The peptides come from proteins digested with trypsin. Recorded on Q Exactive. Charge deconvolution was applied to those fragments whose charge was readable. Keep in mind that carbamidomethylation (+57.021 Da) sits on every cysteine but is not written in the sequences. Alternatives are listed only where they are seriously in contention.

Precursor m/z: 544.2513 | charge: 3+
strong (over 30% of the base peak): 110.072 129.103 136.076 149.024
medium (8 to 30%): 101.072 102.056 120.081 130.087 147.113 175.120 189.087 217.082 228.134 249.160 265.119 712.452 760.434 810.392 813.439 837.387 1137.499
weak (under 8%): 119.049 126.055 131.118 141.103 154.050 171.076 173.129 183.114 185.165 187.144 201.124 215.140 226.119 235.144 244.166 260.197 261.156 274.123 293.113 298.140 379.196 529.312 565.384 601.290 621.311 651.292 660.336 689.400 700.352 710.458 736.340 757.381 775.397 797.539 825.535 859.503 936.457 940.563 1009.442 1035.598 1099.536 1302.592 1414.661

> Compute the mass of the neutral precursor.
It comes to 1629.732 Da, via (m/z − 1.00728) × 3.

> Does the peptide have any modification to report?
No.

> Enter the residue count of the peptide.
Its length is 14 residues.

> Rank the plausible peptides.
SELDSYVTDASCKR, 0.99

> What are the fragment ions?
immonium Y = 136.076 | y7 = 837.387 | a2 = 189.087 | y1 = 175.120 | b2 = 217.082 | immonium E = 102.056 | y6 = 736.340 | y8 = 936.457 | y5 = 621.311 | y12 = 1414.661 | y11²⁺ = 651.292

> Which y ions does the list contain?
y1, y5, y6, y7, y8, y11 and y12.

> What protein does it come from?
Uncharacterized protein (Tb08.29H22.780, Q57VZ5), residues 452 to 465.

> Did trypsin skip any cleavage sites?
1 missed, following K13.

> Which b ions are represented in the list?
b2.